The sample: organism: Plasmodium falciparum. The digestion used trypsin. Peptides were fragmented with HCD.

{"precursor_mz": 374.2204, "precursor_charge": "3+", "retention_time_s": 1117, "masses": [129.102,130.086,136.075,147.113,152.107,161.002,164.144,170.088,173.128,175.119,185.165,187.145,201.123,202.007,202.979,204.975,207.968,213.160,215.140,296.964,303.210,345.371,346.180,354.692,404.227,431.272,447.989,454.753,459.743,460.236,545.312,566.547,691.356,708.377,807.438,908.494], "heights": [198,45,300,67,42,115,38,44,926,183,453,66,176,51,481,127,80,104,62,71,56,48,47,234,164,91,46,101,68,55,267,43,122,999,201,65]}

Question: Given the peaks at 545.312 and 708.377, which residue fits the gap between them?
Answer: They sit 163.065 apart, and that matches tyrosine (Y) (residue mass 163.063).

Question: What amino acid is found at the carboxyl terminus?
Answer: Arginine, written R.

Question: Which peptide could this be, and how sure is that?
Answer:
1. VLTVYNQKR | high, 99%

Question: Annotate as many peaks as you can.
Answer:
708.377	y5
173.128	TV-CO internal
185.165	a2
136.075	immonium Y
545.312	y4
354.692	y5^2+
807.438	y6
175.119	y1
201.123	TV internal
404.227	y6^2+
691.356	y5-NH3
213.160	b2
454.753	y7^2+
431.272	y3
187.145	LT-CO internal
908.494	y7
215.140	LT internal
303.210	y2
346.180	y5-NH3^2+